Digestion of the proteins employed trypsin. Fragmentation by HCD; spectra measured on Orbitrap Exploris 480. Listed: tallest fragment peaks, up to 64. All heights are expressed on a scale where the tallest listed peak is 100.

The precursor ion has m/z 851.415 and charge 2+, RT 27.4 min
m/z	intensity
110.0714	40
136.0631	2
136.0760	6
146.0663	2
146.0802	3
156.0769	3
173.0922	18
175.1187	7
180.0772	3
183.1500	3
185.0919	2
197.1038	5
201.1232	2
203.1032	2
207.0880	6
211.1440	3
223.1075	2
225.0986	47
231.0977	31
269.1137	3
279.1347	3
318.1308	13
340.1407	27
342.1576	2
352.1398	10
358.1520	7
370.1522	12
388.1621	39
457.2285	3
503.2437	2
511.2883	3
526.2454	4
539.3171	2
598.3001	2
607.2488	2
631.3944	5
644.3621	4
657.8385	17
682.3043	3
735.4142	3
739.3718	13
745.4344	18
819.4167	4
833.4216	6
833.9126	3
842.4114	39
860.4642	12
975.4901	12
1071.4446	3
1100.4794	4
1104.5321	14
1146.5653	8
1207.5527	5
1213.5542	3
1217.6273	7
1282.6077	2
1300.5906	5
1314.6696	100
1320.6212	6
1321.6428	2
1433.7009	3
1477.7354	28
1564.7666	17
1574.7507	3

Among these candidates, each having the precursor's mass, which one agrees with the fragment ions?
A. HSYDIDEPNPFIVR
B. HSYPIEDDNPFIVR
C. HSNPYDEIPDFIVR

B, i.e. HSYPIEDDNPFIVR. Compare the matched b and y ions: 11 for A, 16 for B and 5 for C.

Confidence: almost certain
Ion assignments:
y11	1314.6696
b2	225.0986
immonium H	110.0714
prec-18(2+)	842.4114
b3	388.1621
y12	1477.7354
y6	745.4344
y11(2+)	657.8385
y13	1564.7666
y9	1104.5321
y12(2+)	739.3718
b3-18	370.1522
y7	860.4642
y8	975.4901
y10	1217.6273
y1	175.1187
b2-18	207.0880
immonium Y	136.0760
y5	631.3944
a2	197.1038
internal PI-28	183.1500
b9	1071.4446
internal PI	211.1440
b5	598.3001